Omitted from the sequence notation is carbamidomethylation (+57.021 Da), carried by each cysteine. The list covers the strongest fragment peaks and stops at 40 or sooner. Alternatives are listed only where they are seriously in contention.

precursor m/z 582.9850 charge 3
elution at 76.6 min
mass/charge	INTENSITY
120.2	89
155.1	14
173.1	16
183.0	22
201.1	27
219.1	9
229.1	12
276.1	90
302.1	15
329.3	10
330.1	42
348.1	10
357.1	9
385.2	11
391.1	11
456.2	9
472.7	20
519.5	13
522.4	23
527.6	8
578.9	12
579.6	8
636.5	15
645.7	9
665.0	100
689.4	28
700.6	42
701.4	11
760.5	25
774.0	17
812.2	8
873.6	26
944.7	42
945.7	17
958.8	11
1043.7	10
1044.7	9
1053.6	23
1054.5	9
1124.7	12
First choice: EAFAGDIVALAGLKDTR
Probability: 99%
Molecular formula: C77H127N21O25; Calculated monoisotopic mass: 1745.9312 Da; Explained intensity: 78%; Protein match: Elongation factor G (fusA, A9W4P8); Position in protein: 368-384; Precursor neutral mass: 1745.933 Da; Stretches of unproven order: E1-A2, G12-L13, T16-R17
Peak labels:
- 276.1: y2
- 391.1: y3
- 519.5: y4
- 689.4: y6
- 760.5: y7
- 873.6: y8
- 944.7: y9
- 472.7: y9²⁺
- 1043.7: y10
- 522.4: y10²⁺
- 578.9: y11²⁺
- 636.5: y12²⁺
- 665.0: y13²⁺
- 700.6: y14²⁺
- 774.0: y15²⁺
- 201.1: b2
- 348.1: b3
- 183.0: b2-H2O
- 173.1: a2
- 330.1: b3-H2O or b10³⁺
- 120.2: imm F
- 945.7: y9 13C

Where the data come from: Species: Methylorubrum extorquens PA1. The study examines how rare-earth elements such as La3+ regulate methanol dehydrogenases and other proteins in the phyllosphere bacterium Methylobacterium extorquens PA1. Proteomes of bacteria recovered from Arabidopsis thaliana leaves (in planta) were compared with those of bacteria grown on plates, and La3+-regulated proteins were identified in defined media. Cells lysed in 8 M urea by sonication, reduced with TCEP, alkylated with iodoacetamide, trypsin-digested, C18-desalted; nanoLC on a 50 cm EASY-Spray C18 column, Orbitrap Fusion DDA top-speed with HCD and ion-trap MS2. The sample: strain: PA1; material: bacterial cells. Digested with trypsin. MS2 spectra: HCD, acquired on Orbitrap Fusion. MS2 resolution: low (0.5 m/z tolerance).